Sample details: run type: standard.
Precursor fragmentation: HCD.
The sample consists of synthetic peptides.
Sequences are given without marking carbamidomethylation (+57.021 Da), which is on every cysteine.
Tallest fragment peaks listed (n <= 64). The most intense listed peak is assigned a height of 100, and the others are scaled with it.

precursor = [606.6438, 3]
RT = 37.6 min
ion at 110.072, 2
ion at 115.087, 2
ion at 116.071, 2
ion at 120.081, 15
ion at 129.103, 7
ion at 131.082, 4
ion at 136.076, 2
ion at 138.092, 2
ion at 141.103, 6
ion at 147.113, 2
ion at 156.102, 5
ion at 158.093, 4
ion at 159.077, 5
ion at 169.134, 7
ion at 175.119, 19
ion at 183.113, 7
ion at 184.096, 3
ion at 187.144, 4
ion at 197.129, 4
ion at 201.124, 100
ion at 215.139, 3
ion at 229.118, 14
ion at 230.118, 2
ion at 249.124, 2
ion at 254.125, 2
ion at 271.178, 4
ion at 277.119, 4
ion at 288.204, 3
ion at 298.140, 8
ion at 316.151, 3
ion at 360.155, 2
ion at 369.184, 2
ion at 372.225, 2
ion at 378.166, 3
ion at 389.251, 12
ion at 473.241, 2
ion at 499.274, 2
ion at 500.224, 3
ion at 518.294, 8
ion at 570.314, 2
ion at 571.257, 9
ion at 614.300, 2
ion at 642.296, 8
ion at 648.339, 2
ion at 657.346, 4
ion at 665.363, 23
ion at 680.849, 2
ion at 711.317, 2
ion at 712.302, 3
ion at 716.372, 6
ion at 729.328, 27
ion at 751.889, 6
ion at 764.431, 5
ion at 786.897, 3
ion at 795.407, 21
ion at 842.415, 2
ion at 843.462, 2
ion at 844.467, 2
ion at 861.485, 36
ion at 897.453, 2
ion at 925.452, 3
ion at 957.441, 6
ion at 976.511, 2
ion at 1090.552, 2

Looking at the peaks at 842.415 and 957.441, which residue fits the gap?
The residue matching the gap of 115.026 is aspartate (D), residue mass 115.027.

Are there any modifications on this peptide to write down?
No, there is none to report.

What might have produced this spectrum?
DLSAANRNDPVFETLR (99%)

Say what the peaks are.
mz,ion
120.08,imm F
131.08,internal-SA-CO
158.09,y1-NH3
159.08,internal-SA
169.13,internal-PV-CO
175.12,y1
187.14,internal-TL-CO
197.13,internal-PV
201.12,a2
215.14,internal-TL
229.12,b2
249.12,internal-FE-CO
271.18,y2-NH3
277.12,internal-FE
288.20,y2
298.14,b3-H2O
316.15,b3
360.16,internal-FET-H2O
372.23,y3-NH3
378.17,internal-FET
389.25,y3
473.24,internal-PVFE
500.22,internal-NRND
518.29,y4
648.34,y5-NH3
665.36,y5
680.85,y11²⁺
716.37,y12²⁺
751.89,y13²⁺
764.43,y6
786.90,y14-NH3²⁺
795.41,y14²⁺
842.42,b8
861.49,y7
957.44,b9
976.51,y8
1090.55,y9

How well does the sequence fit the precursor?
theoretical_mz=606.6429; error=+1.5 ppm.

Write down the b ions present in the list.
b2, b3, b8 and b9.

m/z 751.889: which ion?
The signal at m/z 751.889 is annotated y13²⁺: the last 13 residues (AANRNDPVFETLR), charge 2+.